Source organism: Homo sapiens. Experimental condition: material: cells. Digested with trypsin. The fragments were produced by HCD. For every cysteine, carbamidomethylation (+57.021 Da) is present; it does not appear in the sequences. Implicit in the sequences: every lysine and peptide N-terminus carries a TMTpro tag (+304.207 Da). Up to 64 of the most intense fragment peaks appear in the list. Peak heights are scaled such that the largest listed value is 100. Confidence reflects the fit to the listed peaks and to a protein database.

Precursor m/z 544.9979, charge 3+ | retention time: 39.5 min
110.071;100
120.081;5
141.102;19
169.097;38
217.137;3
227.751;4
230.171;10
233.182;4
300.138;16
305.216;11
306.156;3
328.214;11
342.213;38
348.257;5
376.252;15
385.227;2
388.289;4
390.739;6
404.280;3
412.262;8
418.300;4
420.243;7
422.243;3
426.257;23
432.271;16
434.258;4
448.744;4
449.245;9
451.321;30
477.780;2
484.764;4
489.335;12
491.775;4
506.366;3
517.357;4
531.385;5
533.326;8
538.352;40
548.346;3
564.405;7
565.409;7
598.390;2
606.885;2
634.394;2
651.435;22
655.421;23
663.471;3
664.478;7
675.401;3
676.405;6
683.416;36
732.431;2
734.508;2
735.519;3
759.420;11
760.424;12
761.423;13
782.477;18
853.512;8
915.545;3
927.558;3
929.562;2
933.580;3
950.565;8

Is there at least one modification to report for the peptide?
The answer is no.

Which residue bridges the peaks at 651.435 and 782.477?
The gap equals 131.042 and corresponds to methionine (M), which has a residue mass of 131.040.

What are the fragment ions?
y1 +K (451.321) | y2 +S (538.352) | y3 +L (651.435) | y4 +M (782.477) | y5 +A (853.512) | y6 +P (950.565) | b1 +A (376.252) | b2 +L (489.335) | b4 +GH (683.416) | b4++ (342.213) | b5++ +P (390.739) | b6++ +A (426.257) | b7++ +M (491.775) | a1 (348.257) | a4 (655.421) | PA-CO internal (141.102) | PA internal (169.097) | PAM internal (300.138) | HPA internal (306.156) | H immonium (110.071) | cleaved tag (305.216)

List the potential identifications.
{"ALGHPAMLSK": 0.99}

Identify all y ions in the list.
y1, y2, y3, y4, y5 and y6.

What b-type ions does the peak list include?
b1, b2, b4, b5, b6 and b7.